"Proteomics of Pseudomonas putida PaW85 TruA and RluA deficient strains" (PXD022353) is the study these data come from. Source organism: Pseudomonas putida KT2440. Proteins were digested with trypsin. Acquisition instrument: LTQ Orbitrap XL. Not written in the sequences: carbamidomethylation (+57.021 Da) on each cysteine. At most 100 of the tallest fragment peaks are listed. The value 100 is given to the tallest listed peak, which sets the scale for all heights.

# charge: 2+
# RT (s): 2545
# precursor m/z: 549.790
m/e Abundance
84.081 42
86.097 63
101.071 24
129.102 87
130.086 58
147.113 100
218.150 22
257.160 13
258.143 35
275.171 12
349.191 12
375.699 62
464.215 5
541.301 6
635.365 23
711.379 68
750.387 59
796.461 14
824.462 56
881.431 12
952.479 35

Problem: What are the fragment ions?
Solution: 147.113 (y1 +K); 218.150 (y2 +A); 349.191 (y3 +M); 464.215 (y4 +D); 635.365 (b5); 750.387 (b6 +D); 375.699 (b6^2+); 881.431 (b7 +M); 952.479 (b8 +A); 129.102 (y1-18); 130.086 (y1-17); 84.081 (immonium K-17); 86.097 (immonium L/I)

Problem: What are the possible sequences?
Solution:
* IRHLDDMAK | 0.99

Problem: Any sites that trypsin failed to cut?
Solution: Missed sites: 1, after R2.

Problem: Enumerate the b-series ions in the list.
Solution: b5, b6, b7 and b8.